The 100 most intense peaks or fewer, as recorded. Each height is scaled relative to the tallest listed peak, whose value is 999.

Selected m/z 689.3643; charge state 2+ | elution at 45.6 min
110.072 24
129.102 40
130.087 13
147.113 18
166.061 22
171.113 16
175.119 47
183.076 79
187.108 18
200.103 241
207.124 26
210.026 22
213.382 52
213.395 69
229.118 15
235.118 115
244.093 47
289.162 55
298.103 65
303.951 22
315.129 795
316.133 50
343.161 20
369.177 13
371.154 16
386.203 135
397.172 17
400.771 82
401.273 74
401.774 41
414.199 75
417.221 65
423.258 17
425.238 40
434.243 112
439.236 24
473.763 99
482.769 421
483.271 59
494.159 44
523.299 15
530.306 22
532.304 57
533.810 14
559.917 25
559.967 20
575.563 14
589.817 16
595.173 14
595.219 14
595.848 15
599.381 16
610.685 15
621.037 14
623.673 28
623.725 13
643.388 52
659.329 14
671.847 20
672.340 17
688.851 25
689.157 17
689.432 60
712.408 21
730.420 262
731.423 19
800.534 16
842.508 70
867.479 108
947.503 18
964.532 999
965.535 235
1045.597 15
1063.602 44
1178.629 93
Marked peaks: y1 +R (175.119), y3 +GG (289.162), y4 +Q (417.221), y5 +L (530.306), y6 +L (643.388), y7 +S (730.420), y8 +H (867.479), y8 2+ (434.243), y9 +P (964.532), y9 2+ (482.769), y10 +V (1063.602), y10 2+ (532.304), y11 +D (1178.629), y11 2+ (589.817), b2 +AQ (200.103), b3 +D (315.129), b4 +V (414.199), y7-H2O (712.408), y8-H2O 2+ (425.238), y9-NH3 (947.503), y9-H2O 2+ (473.763), y10-H2O (1045.597), y10-H2O 2+ (523.299), b2-NH3 (183.076), b3-NH3 (298.103), b4-NH3 (397.172), a4 (386.203), internal PH-CO (207.124), internal PH (235.118), internal QD (244.093), internal QDV (343.161), Imm-H (110.072), b3 M+1 (316.133), y9 2+ M+1 (483.271), y7 M+1 (731.423), y9 M+1 (965.535)
Suggested sequence: AQDVPHSLLQGGR
Confidence: high, 99%
Close rivals: n/a
Elemental formula: C58H96N20O19 | Calculated monoisotopic mass: 1376.7161 Da | Mass error: -1.5 ppm | Backbone bonds with an ion: 10 of 12 | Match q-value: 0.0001 | Taxon: Mus musculus | Neutral mass: 1376.714 Da | Residues the ladder does not order: A1-Q2

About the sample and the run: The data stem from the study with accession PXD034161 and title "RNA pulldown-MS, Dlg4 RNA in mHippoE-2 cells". Material from Mus musculus was analysed. Biotinylated synthetic RNA baits (A or m6A) on streptavidin-agarose incubated with mHippoE-2 cell lysate, washed at least five times, eluted with free biotin; LC-MS/MS on Q Exactive HF. Digestion protease: trypsin. Mass spectrometer: Q Exactive HF.